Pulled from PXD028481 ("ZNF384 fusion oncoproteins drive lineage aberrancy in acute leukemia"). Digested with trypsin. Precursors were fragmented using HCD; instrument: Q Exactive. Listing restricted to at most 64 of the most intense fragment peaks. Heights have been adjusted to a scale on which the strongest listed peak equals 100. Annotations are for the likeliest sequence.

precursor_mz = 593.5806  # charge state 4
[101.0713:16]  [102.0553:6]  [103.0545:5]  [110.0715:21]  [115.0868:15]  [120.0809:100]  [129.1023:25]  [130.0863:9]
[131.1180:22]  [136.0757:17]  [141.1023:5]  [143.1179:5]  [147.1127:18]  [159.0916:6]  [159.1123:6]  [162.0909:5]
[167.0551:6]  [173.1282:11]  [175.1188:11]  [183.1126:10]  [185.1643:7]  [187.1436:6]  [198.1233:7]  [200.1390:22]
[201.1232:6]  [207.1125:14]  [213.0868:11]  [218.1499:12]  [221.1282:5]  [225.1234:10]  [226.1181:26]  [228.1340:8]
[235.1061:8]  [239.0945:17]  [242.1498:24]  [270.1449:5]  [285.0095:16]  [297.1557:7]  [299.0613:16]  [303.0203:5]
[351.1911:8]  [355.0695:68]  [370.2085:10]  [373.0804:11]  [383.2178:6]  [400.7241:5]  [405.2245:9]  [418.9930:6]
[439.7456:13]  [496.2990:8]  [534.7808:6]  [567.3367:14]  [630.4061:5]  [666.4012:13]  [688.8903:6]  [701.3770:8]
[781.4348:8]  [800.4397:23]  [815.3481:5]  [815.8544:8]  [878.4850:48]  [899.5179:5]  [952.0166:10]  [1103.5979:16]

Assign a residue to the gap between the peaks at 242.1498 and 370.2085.
Delta = 128.0587; match: glutamine (Q) (residue mass 128.0586).

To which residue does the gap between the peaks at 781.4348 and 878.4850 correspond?
Peak-to-peak difference 97.0502; matches proline (P), residue mass 97.0528.

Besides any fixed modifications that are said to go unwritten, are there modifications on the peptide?
Nope.

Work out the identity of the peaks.
m/z 878.4850: y8
m/z 242.1498: b2
m/z 110.0715: imm(H)
m/z 1103.5979: y10
m/z 101.0713: imm(Q)
m/z 567.3367: y5
m/z 666.4012: y6
m/z 439.7456: y8^2+
m/z 175.1188: y1
m/z 370.2085: b3
m/z 952.0166: y18^2+
m/z 225.1234: b2-NH3
m/z 405.2245: int. PGLH
m/z 496.2990: y4
m/z 701.3770: y13^2+
m/z 781.4348: y7
m/z 297.1557: int. PQA
m/z 383.2178: y3

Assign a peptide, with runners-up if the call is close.
LQQVPGLHPQAVPQPDVALHAR
Reliability: firm, 99%

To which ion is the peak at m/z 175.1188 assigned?
Ion y1 is the peak at m/z 175.1188: the last residue (R), charge 1+.

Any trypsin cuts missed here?
None.

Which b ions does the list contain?
b2 and b3.